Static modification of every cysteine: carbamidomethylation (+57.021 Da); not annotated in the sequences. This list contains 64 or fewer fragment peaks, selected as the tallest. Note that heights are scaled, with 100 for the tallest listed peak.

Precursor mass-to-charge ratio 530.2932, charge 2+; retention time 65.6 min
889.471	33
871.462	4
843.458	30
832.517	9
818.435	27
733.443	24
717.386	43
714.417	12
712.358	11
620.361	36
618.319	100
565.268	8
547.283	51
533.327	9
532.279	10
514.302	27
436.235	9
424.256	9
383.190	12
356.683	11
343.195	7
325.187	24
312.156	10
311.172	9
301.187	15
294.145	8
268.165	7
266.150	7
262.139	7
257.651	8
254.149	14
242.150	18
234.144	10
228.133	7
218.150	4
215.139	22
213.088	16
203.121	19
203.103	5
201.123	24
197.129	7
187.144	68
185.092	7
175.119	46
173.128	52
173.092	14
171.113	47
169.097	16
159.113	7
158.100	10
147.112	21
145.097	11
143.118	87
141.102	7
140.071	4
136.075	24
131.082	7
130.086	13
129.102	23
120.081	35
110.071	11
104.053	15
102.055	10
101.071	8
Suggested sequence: GLATVAGSLDR
Posterior probability: 0.99
Not ruled out: n/a
Formula: C44H78N14O16
Monoisotopic mass: 1058.5720 Da
Share of listed intensity explained: 40%
Backbone bonds with an ion: 6 of 10
Stretches of unproven order: G1-L2, G7-D10
Fragment matches: 175.119 (y1 +R) | 547.283 (y5) | 618.319 (y6 +A) | 717.386 (y7 +V) | 818.435 (y8 +T) | 889.471 (y9 +A) | 171.113 (b2 +GL) | 242.150 (b3 +A) | 343.195 (b4 +T) | 871.462 (y9-H2O) | 436.235 (y9-H2O(2+)) | 325.187 (b4-H2O) | 424.256 (b5-H2O) | 143.118 (a2) | 228.133 (internal VAG)

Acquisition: Enzyme used for proteolysis: trypsin. Fragment spectra were generated by HCD and measured on Q Exactive HF.